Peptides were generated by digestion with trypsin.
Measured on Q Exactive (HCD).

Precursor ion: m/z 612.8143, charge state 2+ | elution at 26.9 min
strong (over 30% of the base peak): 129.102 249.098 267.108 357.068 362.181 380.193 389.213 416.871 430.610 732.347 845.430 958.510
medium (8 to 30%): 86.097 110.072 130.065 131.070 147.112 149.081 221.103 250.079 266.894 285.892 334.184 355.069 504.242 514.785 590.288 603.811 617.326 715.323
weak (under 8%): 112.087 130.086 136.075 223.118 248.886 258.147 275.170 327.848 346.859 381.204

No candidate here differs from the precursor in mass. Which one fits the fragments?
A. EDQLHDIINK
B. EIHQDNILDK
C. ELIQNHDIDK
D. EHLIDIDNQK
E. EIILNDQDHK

Best fit: D

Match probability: 99%
Annotation:
* 86.097 = imm(L/I)
* 110.072 = imm(H)
* 129.102 = y1-H2O
* 130.086 = y1-NH3
* 147.112 = y1
* 249.098 = b2-H2O
* 258.147 = y2-NH3
* 267.108 = b2
* 275.170 = y2
* 362.181 = b3-H2O
* 380.193 = b3
* 389.213 = y3
* 504.242 = y4
* 590.288 = b5-H2O
* 603.811 = precursor-H2O++
* 617.326 = y5
* 715.323 = y6-NH3
* 732.347 = y6
* 845.430 = y7
* 958.510 = y8